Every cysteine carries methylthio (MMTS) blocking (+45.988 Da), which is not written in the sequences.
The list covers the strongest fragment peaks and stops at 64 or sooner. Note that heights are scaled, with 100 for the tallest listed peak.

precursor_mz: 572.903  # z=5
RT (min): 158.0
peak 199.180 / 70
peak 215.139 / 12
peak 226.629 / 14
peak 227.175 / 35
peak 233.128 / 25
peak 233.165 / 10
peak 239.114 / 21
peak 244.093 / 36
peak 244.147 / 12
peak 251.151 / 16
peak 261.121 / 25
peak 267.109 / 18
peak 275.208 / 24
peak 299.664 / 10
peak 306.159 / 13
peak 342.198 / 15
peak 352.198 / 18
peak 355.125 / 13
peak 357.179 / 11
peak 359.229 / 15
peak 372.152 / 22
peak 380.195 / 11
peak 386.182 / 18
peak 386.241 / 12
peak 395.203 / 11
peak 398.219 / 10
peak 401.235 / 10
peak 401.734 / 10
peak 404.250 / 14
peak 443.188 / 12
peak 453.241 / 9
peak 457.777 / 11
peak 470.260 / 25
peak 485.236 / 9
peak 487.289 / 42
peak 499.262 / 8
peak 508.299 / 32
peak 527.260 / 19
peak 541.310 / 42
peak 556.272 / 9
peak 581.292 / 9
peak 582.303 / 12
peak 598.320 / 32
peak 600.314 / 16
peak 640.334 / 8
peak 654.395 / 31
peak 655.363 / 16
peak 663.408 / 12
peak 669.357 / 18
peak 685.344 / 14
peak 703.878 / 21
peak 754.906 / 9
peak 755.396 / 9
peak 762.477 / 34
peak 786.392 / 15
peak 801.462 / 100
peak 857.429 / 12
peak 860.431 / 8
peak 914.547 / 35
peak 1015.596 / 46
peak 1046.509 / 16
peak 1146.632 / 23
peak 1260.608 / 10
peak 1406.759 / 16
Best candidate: IIDQQAWFTHITPYMTIFLHEKK (99%)
Mods: none | Backbone bonds with an ion: 13 of 22 | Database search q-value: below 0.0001 | Protein match: Elongation factor 3A (YEF3, P16521) | Residues: 377-399 | Stretches of unproven order: D3-Q4, W7-T12, P13-Y14
Marked peaks: 199.18 [a2]; 215.14 [IT internal]; 227.18 [b2]; 239.11 [TH internal]; 244.09 [DQ internal]; 251.15 [HI internal]; 267.11 [HE internal]; 275.21 [y2]; 352.20 [THI internal]; 357.18 [IDQ internal]; 372.15 [DQQ internal]; 380.20 [LHE internal]; 386.18 [QAW internal]; 386.24 [y3-H2O]; 395.20 [HEK internal]; 398.22 [FLH internal]; 401.24 [y6++]; 401.73 [y6++ isotope]; 404.25 [y3]; 443.19 [DQQA internal]; 457.78 [y7++]; 470.26 [b4]; 485.24 [IDQQ internal]; 508.30 [y8++]; 527.26 [FLHE internal]; 541.31 [y4]; 581.29 [b5-NH3]; 598.32 [b5]; 654.40 [y5]; 669.36 [b6]; 703.88 [y11++]; 801.46 [y6]; 914.55 [y7]; 1015.60 [y8]; 1146.63 [y9]; 1406.76 [y11]

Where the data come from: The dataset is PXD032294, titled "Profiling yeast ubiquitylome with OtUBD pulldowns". The sample under study is from Saccharomyces cerevisiae. Conditions of this sample: material: whole cell lysate, affinity pulldown eluate; medium: YPD; time: mid-exponential phase. Proteolysis was carried out with trypsin. The spectra were recorded on Q Exactive.